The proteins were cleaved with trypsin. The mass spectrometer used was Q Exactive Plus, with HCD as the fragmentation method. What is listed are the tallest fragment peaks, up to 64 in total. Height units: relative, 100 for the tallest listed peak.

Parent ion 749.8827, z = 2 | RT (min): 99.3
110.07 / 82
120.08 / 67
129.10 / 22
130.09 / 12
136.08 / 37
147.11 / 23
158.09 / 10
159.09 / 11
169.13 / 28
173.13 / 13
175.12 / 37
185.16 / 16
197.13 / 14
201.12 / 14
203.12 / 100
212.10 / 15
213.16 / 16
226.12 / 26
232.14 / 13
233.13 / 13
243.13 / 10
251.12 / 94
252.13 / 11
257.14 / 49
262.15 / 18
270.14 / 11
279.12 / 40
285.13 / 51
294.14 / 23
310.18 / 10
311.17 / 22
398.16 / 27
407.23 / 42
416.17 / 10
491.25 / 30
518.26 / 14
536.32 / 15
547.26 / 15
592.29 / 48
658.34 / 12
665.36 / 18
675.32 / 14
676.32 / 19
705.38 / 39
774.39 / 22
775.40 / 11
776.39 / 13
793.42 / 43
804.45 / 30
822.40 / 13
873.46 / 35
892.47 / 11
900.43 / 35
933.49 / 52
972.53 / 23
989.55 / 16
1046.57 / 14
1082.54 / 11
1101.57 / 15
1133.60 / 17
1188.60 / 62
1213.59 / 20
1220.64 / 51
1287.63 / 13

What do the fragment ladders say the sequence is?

Precursor at m/z 749.8827 and 2+, hence neutral mass 1497.751 Da.

y fragments, read from the C-terminus, starting with one water and one proton (19.018):
y1 147.11: +128.09 = K
y? 491.25: +344.14 = residues left unassigned
y? 592.29: +101.04 = T
y? 705.38: +113.09 = L/I
y? 804.45: +99.07 = V
y? 933.49: +129.04 = E
y? 1046.57: +113.08 = L/I
y? 1133.60: +87.03 = S
y? 1220.64: +87.04 = S
Last y ion to whole peptide (MH+): 278.12 = a gap that could be F + M

That gives <278.12>SSLEVLT<344.14>K; these steps do not settle the rest. L = Leu or Ile.

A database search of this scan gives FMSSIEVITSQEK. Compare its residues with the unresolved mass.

Gap 278.12 -> FM (278.109)
Gap 344.14 -> SQE (344.133)
Calculated mass 1497.738 Da; observed 1497.751 Da.

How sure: high
Marked peaks: [(251.12, "a2"), (120.08, "Imm-F"), (933.49, "y8"), (1220.64, "y11"), (592.29, "y5"), (279.12, "b2"), (705.38, "y6"), (804.45, "y7"), (491.25, "y4"), (147.11, "y1"), (129.10, "y1-H2O"), (1133.60, "y10"), (1046.57, "y9"), (130.09, "y1-NH3")]